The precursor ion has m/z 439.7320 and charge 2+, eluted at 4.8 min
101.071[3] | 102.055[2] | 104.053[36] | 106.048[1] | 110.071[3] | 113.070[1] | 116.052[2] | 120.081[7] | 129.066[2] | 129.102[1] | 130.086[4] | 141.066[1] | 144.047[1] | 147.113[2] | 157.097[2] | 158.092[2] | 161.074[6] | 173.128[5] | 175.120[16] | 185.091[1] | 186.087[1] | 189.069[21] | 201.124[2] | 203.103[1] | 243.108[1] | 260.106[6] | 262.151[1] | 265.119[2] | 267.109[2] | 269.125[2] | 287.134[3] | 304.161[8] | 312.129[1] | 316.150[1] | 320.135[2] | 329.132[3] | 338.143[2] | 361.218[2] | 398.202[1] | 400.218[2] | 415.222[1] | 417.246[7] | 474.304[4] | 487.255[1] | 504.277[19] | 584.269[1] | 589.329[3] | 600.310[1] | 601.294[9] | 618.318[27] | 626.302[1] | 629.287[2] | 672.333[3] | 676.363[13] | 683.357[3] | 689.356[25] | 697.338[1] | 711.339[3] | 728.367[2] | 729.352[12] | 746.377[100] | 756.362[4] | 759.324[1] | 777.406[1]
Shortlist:
1) TTSDLVSR (high, 90%)
Chemical formula: C35H63N11O15 | Precursor mass error: -1.2 ppm | Order taken from the database: none
Ion assignments:
175.120,y_1
262.151,y_2
361.218,y_3
474.304,y_4
589.329,y_5
676.363,y_6
777.406,y_7
203.103,b_2
158.092,y_1-NH3
185.091,b_2-H2O

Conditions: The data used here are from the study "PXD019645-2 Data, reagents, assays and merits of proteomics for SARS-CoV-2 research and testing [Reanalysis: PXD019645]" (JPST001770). Digest: trypsin. Tandem mass spectra were obtained on Orbitrap Fusion Lumos.